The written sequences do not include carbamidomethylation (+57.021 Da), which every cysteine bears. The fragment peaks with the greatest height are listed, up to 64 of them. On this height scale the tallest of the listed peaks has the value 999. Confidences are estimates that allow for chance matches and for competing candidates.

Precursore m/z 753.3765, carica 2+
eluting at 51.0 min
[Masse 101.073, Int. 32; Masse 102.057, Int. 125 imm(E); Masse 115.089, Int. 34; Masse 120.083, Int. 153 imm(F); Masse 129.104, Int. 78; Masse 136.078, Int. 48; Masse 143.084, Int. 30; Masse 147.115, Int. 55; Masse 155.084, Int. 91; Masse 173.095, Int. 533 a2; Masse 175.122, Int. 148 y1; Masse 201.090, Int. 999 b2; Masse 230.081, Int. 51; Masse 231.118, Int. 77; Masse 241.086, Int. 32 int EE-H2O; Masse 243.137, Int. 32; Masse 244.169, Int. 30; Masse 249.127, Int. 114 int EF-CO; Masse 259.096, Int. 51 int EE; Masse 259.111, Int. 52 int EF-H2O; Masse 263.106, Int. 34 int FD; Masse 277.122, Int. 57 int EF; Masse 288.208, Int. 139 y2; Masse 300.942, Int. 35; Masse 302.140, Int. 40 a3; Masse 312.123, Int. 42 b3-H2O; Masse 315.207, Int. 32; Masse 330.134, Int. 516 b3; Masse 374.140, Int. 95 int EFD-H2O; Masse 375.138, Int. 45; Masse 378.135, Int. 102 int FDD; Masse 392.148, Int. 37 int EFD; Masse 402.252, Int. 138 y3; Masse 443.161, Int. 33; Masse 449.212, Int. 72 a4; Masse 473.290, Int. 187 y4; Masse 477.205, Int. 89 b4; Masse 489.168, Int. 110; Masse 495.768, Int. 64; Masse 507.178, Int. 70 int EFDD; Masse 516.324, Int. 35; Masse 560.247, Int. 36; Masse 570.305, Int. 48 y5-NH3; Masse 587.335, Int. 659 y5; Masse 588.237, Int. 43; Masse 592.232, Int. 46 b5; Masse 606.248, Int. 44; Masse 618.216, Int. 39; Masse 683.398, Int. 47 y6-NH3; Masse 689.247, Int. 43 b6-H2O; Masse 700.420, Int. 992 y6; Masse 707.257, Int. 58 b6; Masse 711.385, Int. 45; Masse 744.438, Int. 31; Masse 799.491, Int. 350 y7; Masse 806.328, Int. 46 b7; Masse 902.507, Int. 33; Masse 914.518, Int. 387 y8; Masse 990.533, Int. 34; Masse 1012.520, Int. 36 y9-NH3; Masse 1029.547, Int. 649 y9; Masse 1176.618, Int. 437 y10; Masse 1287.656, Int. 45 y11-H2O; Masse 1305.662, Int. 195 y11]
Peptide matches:
  AEEFDDVINANLR 0.99
Chemical formula: C64H100N18O24
Calculated monoisotopic mass: 1504.7158 Da
Precursor error: +15.0 ppm
Explained intensity: 87%
Backbone bonds with an ion: 11 of 12
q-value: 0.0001
Source protein: 3-oxoacyl-[acyl-carrier-protein] reductase (fabG, A0A1D2K7E9)
Location: 105-117
Observed mass: 1504.738 Da
Order taken from the database: A1-E2

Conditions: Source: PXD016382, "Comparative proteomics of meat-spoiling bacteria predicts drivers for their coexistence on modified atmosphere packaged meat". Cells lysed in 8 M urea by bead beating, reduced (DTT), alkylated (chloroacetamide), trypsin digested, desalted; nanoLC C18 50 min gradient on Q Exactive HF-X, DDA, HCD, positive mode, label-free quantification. Conditions of this sample: material: bacterial cells; medium: meat simulation medium; time: exponential growth phase. Proteolytic enzyme: trypsin. Spectra were recorded on Q Exactive HF-X using HCD fragmentation.